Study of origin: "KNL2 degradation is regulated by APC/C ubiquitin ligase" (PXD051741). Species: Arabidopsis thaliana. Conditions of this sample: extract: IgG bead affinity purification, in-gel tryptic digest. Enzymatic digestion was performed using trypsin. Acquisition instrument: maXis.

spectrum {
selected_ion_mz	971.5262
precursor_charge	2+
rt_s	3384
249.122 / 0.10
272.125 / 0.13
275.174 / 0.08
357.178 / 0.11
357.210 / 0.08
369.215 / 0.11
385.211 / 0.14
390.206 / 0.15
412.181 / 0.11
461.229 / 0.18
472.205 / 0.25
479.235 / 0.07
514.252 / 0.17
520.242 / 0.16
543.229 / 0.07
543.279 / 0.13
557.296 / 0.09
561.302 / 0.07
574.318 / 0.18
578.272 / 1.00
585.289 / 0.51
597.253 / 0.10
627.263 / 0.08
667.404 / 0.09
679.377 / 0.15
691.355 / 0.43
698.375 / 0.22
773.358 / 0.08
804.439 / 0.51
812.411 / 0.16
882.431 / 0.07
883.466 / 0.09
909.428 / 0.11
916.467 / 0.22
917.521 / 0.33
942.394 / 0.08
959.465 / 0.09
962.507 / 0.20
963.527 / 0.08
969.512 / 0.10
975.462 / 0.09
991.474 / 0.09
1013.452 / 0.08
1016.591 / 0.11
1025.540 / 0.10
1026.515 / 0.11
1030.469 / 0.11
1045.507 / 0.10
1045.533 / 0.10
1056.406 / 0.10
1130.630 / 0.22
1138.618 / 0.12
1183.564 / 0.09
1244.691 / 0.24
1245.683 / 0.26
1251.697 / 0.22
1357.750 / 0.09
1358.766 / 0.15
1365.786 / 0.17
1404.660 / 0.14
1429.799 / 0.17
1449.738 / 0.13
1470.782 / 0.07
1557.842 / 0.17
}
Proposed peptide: IDGVEALNNVLLIGMTNR
ID confidence: 99%
Precursor mass error: +1.3 ppm; Backbone bonds with an ion: 11 of 17; Order not fixed by the main ion series: I1-V4, G14-M15, T16-R18
Identified fragments:
390.206 y3 +TNR
578.272 y5 +GM
691.355 y6 +I
804.439 y7 +L
917.521 y8 +L
1016.591 y9 +V
1130.630 y10 +N
1244.691 y11 +N
1357.750 y12 +L
679.377 y12^2+
1557.842 y14 +EA
385.211 b4
514.252 b5 +E
585.289 b6 +A
698.375 b7 +L
812.411 b8 +N
1025.540 b10 +NV
1138.618 b11 +L
1251.697 b12 +L
909.428 b9-NH3
557.296 a6
962.507 precursor-H2O^2+
272.125 int. DGV
357.178 int. GVEA